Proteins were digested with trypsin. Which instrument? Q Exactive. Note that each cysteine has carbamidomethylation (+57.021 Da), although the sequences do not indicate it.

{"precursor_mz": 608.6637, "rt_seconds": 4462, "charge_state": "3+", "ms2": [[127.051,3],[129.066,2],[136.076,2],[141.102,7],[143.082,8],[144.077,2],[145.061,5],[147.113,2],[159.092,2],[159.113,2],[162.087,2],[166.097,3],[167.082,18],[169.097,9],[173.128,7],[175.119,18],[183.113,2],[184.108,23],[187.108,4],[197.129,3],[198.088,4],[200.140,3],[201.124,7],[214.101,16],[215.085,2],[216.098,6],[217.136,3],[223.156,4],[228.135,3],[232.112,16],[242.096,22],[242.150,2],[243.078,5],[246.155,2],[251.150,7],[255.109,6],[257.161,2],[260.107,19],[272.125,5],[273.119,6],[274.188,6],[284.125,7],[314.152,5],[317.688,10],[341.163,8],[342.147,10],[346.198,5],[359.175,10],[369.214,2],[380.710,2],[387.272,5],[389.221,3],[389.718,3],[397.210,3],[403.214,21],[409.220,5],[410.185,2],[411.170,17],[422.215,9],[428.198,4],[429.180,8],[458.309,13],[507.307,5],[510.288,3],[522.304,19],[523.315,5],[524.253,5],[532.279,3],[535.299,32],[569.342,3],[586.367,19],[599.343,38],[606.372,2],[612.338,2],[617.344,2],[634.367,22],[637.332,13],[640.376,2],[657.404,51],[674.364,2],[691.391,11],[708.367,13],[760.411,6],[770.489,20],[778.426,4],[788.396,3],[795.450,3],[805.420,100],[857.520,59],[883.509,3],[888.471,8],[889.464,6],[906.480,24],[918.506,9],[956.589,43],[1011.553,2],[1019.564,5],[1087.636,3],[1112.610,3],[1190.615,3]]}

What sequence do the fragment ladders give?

With a charge of 3+, the precursor at m/z 608.6637 amounts to 1822.969 Da as a neutral molecule.

y series (read from the C-terminus; start 19.018, water plus a proton):
y1 175.119: +156.101 = R
y2 246.155: +71.036 = A
y3 409.220: +163.065 = Y
y4 522.304: +113.084 = L/I
y5 637.332: +115.028 = D
y6 708.367: +71.035 = A
y7 805.420: +97.053 = P
y8 918.506: +113.086 = L/I
y? 1190.615: +272.109 = a gap that this step does not resolve
MH+ exceeds the last y ion by 633.36, corresponding to a gap that this step does not resolve

The b ladder begins at 1.007 (a proton) and is read from the N-terminus:
b2 251.150: +250.143 = perhaps H + L/I (order unknown)
b4 422.215: +171.065 = perhaps G + N (order unknown)
b5 535.299: +113.084 = L/I
b6 634.367: +99.068 = V
b7 691.391: +57.024 = G
b8 778.426: +87.035 = S
b9 906.480: +128.054 = Q
b10 1019.564: +113.084 = L/I

The steps fix (250.143 Da)(171.065 Da)LVGSQLPADLYAR, where a mass stands for residues that they leave open. I and L are not distinguished.

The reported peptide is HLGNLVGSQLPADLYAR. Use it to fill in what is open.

HL weighs 250.143, for the gap of 250.143.
GN weighs 171.064, for the gap of 171.065.
The whole peptide comes to 1822.969 Da, against 1822.969 measured.

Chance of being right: 0.99
Assignments: 136.076 = Imm-Y, 175.119 = y1+, 223.156 = a2+, 246.155 = y2+, 251.150 = b2+, 255.109 = GSQ-H2O internal, 273.119 = GSQ internal, 284.125 = PAD internal, 317.688 = b6++, 346.198 = b7++, 380.710 = b8-H2O++, 389.718 = b8++, 397.210 = LPAD internal, 403.214 = y7++, 409.220 = y3+, 422.215 = b4+, 507.307 = a5+, 510.288 = b10++, 522.304 = y4+, 535.299 = b5+, 606.372 = a6+, 617.344 = b6-NH3+, 634.367 = b6+, 637.332 = y5+, 674.364 = b7-NH3+, 691.391 = b7+, 708.367 = y6+, 760.411 = b8-H2O+, 778.426 = b8+, 788.396 = y7-NH3+, 805.420 = y7+, 888.471 = b9-H2O+, 906.480 = b9+, 918.506 = y8+, 1019.564 = b10+, 1190.615 = y11+